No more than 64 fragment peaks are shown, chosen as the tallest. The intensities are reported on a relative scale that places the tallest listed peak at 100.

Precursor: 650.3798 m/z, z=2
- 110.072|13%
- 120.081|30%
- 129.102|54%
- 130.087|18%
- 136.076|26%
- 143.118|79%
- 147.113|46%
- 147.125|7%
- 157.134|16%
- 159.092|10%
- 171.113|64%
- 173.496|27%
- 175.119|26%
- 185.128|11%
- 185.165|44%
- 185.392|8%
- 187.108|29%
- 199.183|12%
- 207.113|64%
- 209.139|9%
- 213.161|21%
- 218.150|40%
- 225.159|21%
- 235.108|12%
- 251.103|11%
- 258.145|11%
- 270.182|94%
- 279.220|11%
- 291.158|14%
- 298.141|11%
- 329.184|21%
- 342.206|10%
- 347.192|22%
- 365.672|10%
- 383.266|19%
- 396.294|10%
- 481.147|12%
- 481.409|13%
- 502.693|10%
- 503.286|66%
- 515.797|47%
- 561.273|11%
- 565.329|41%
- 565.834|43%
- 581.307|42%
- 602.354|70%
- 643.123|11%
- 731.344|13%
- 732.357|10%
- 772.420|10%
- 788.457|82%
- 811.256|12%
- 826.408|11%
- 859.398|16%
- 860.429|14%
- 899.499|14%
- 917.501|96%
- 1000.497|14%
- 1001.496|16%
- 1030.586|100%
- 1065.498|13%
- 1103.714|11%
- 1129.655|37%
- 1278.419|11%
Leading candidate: GIVLEK(cm)VGVEAK
P(correct): 0.75
Close rivals: other 0.25
Observed mass: 1298.745 Da
Fragment annotation: 1030.586 is y9+, 917.501 is y8+, 270.182 is b3+, 788.457 is y7+, 143.118 is a2+, 602.354 is y6+, 503.286 is y5+, 171.113 is b2+, 129.102 is y1-H2O+, 515.797 is y9++, 147.113 is y1+, 185.165 is int(IV-CO), 565.834 is y10++ M+1, 565.329 is y10++, 218.150 is y2+, 1129.655 is y10+, 347.192 is y3+, 329.184 is y3-H2O+, 213.161 is int(IV), 383.266 is b4+, 130.087 is y1-NH3+, 899.499 is y8-H2O+, 342.206 is int(VLE)

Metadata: The sample was taken from Homo sapiens. Sample details: material: immortalized podocytes, streptavidin pulldown; treatment: BioID bait Cdc42; genotype: wild type. The peptides result from digestion with trypsin. MS instrument: Orbitrap Fusion.